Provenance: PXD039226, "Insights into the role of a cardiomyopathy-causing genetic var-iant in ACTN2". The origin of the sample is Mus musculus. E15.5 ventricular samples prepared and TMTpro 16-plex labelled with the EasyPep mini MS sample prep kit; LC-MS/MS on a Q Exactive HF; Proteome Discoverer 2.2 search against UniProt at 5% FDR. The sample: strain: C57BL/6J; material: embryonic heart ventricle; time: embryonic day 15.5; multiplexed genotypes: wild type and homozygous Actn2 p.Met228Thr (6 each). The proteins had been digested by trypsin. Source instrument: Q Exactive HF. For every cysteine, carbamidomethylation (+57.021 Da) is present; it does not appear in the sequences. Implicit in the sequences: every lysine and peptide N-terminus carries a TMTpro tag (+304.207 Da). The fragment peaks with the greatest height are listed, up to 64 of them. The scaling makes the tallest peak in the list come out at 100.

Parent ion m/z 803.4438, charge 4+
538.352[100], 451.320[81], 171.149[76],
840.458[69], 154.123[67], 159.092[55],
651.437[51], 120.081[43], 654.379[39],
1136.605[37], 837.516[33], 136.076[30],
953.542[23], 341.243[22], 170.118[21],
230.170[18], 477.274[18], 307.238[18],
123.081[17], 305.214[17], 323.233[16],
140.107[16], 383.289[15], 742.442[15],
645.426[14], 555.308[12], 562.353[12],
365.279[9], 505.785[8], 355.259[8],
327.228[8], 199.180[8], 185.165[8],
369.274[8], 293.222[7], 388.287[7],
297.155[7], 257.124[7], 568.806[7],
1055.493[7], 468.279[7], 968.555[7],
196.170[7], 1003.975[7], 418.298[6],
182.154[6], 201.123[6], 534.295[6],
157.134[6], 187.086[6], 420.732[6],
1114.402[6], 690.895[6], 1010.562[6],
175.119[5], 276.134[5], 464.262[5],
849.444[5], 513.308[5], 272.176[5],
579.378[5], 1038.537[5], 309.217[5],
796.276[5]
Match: YSVWIGGSILASLSTFQQMWISK [0.99]
Molecular formula: C138[13C]14H234N30[15N]4O39S
Calculated monoisotopic mass: 3209.7444 Da
Mass error: +0.5 ppm
Bond coverage: 11 of 22
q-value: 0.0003
Measured neutral mass: 3209.746 Da
Residues the ladder does not order: G7-Q18
Ion assignments:
538.352[100] y2, 451.320[81] y1, 171.149[76] unknown,
840.458[69] b4, 154.123[67] unknown, 159.092[55] imm. W,
651.437[51] y3, 120.081[43] imm. F, 654.379[39] b3,
1136.605[37] b8-H2O, 837.516[33] y4, 136.076[30] imm. Y,
953.542[23] b5, 341.243[22] unknown, 170.118[21] unknown,
230.170[18] unknown, 477.274[18] unknown, 307.238[18] unknown,
123.081[17] unknown, 305.214[17] whole tag, 323.233[16] unknown,
140.107[16] unknown, 383.289[15] unknown, 742.442[15] unknown,
645.426[14] unknown, 555.308[12] b2, 562.353[12] unknown,
365.279[9] unknown, 505.785[8] unknown, 355.259[8] unknown,
327.228[8] unknown, 199.180[8] unknown, 185.165[8] unknown,
369.274[8] unknown, 293.222[7] unknown, 388.287[7] unknown,
297.155[7] unknown, 257.124[7] internal QQ, 568.806[7] unknown,
1055.493[7] unknown, 468.279[7] b1, 968.555[7] y5,
196.170[7] unknown, 1003.975[7] unknown, 418.298[6] unknown,
182.154[6] unknown, 201.123[6] internal SI, 534.295[6] unknown,
157.134[6] unknown, 187.086[6] unknown, 420.732[6] unknown,
1114.402[6] unknown, 690.895[6] unknown, 1010.562[6] b6,
175.119[5] unknown, 276.134[5] internal FQ, 464.262[5] unknown,
849.444[5] unknown, 513.308[5] unknown, 272.176[5] unknown,
579.378[5] unknown, 1038.537[5] unknown, 309.217[5] unknown,
796.276[5] unknown